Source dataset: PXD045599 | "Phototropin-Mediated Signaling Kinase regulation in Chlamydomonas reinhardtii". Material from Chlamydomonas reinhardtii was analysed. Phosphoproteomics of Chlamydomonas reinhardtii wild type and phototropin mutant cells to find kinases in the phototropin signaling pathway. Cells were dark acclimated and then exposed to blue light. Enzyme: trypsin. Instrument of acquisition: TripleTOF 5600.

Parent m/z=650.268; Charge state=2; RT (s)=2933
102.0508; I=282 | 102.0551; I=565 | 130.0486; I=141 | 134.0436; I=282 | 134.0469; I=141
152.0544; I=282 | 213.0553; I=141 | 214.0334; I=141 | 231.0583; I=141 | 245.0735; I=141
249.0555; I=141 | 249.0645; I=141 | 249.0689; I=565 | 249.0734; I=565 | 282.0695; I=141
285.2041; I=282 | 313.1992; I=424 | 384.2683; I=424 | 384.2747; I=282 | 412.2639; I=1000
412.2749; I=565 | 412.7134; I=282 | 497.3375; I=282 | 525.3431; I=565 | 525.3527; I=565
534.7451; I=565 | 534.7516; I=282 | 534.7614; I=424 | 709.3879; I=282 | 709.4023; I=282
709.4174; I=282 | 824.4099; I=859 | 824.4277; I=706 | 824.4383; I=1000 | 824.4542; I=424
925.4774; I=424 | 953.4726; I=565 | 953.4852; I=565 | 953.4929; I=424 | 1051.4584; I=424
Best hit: RGVVLS(ph)DDEDD - 99%
Modifications: phosphorylation on S6 | Elemental formula: C48H79N14O26P | Theoretical neutral mass: 1298.5028 Da | Bond coverage: 5 of 10 | Source protein: RNA polymerase-associated protein LEO1 (CHLRE_16g694204v5, A0A2K3CSD5) | Location: 485-495 | Taxon: Chlamydomonas reinhardtii
Annotated peaks: 134.0436 [y1] | 249.0734 [y2] | 313.1992 [b3] | 412.2639 [b4] | 525.3527 [b5] | 1051.4584 [b9] | 231.0583 [y2-H2O] | 709.4023 [b7-H3PO4] | 824.4277 [b8-H3PO4] | 412.7134 [b8-H3PO4++] | 953.4726 [b9-H3PO4] | 534.7516 [b10-H3PO4++] | 285.2041 [a3] | 384.2747 [a4] | 102.0551 [imm(E)]